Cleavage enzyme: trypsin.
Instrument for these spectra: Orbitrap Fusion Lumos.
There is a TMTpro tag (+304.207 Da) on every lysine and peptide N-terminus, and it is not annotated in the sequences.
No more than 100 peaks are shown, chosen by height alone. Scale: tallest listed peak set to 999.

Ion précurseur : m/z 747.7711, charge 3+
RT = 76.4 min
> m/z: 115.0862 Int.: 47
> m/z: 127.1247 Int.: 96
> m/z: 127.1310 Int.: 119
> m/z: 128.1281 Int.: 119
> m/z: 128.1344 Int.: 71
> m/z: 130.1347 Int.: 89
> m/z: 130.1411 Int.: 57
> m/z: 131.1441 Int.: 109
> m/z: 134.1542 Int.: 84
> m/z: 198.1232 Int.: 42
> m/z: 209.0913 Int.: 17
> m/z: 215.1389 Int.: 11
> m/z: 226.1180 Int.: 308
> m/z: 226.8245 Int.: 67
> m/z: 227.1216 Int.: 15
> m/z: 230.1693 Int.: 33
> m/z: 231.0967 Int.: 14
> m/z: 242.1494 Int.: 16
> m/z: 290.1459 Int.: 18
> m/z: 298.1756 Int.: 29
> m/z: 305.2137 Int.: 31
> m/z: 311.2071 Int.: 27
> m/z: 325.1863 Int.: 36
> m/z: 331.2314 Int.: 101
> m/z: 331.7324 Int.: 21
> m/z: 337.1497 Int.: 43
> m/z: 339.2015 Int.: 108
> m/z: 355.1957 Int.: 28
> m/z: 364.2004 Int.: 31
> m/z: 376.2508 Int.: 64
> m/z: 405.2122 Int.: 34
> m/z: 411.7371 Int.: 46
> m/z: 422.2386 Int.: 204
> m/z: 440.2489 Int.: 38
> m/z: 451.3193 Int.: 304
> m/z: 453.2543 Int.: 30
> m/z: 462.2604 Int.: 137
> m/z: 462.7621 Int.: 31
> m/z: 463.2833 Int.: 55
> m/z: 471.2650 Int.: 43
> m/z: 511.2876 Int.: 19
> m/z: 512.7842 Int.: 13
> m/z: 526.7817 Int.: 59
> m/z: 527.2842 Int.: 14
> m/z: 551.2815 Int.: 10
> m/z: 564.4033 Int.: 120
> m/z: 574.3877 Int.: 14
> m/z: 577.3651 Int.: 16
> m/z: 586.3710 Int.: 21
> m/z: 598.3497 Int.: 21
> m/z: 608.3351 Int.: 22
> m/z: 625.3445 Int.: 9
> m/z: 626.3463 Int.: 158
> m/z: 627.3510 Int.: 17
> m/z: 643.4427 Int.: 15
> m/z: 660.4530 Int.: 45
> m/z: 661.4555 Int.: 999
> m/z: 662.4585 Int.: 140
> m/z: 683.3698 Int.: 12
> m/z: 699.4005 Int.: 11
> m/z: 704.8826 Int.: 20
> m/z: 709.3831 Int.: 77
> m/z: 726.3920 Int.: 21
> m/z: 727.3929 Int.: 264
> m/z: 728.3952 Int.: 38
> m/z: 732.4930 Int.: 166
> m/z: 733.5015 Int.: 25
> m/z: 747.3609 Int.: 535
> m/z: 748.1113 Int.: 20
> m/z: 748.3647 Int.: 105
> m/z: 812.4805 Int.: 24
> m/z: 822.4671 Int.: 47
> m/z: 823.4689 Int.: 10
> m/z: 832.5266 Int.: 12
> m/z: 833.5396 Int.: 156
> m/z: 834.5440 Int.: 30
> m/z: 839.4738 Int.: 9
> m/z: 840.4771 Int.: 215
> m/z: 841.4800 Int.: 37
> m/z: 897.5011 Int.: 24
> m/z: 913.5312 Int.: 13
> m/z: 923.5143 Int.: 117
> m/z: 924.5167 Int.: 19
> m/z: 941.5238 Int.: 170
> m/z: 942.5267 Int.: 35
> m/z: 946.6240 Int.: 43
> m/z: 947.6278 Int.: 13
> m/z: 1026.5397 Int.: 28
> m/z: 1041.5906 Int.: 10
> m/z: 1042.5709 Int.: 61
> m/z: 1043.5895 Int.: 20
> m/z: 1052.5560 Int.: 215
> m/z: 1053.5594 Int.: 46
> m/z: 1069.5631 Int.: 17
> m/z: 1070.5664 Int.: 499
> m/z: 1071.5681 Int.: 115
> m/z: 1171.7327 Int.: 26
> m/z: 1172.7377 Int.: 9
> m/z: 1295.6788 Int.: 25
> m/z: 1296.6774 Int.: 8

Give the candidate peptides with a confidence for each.
#1 ASYTLTEPQLTAPLK: 99%

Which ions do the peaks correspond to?
ion	m/z
tag reporter	127.1247
tag reporter	127.1310
tag reporter	128.1281
tag reporter	128.1344
tag reporter	130.1347
tag reporter	130.1411
tag reporter	131.1441
tag reporter	134.1542
int(PQ-CO)	198.1232
int(TL)	215.1389
int(PQ)	226.1180
int(PQ) iso1	227.1216
int(TE)	231.0967
int(QL)	242.1494
whole tag	305.2137
y3++	331.2314
y3++ iso1	331.7324
int(PQL)	339.2015
b1+	376.2508
int(PQLT)	440.2489
y1+	451.3193
b2+	463.2833
int(PQLTA)	511.2876
y2+	564.4033
y8-H2O++	577.3651
y8++	586.3710
a3+	598.3497
b3-H2O+	608.3351
b3+	626.3463
b3+ iso1	627.3510
y3-H2O+	643.4427
y3+	661.4555
y3+ iso1	662.4585
a4+	699.4005
b4-H2O+	709.3831
b4+	727.3929
b4+ iso1	728.3952
y4+	732.4930
y4+ iso1	733.5015
a5+	812.4805
b5-H2O+	822.4671
b5-H2O+ iso1	823.4689
y5+	833.5396
y5+ iso1	834.5440
b5+	840.4771
b5+ iso1	841.4800
a6+	913.5312
b6-H2O+	923.5143
b6-H2O+ iso1	924.5167
b6+	941.5238
b6+ iso1	942.5267
y6+	946.6240
y6+ iso1	947.6278
a7+	1042.5709
b7-H2O+	1052.5560
b7-H2O+ iso1	1053.5594
b7+	1070.5664
b7+ iso1	1071.5681
y8+	1171.7327
y8+ iso1	1172.7377
b9+	1295.6788
b9+ iso1	1296.6774

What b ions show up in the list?
b1, b2, b3, b4, b5, b6, b7 and b9.